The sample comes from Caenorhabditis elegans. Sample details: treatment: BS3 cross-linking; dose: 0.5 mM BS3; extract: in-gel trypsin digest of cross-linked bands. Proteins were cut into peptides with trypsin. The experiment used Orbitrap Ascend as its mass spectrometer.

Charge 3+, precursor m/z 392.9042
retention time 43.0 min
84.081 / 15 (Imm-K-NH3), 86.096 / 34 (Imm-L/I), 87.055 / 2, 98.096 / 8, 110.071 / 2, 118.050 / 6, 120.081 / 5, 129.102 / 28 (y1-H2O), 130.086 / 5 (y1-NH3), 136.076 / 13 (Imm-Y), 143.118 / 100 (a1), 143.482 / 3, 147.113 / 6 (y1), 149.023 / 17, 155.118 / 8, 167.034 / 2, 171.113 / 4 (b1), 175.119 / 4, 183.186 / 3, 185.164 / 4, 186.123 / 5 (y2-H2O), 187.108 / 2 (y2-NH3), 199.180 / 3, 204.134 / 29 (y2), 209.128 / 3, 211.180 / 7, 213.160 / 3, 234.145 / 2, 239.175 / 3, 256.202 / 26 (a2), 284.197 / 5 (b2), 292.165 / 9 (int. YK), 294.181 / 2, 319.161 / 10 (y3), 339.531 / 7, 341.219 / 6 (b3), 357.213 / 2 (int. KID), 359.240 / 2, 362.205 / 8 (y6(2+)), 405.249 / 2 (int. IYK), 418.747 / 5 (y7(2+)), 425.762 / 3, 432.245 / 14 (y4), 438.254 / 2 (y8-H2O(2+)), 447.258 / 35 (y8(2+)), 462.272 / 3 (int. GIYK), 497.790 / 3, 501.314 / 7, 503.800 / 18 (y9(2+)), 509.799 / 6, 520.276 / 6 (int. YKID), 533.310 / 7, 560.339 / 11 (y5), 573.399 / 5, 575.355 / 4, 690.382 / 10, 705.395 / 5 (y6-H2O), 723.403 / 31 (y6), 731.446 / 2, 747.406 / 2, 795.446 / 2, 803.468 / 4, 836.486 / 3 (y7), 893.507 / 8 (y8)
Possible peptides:
1) [Carbamidomethyl]-LLGIYKIDGK	good
Modifications: carbamidomethylation on the N-terminus
Molecular formula: C55H93N13O15
Mass error: -0.5 ppm
Cleavages seen: 9 of 9
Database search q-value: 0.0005
Source protein: Chromosome condensation protein dpy-27 (dpy-27, P48996)
Position in protein: 1318-1327
Precursor neutral mass: 1175.691 Da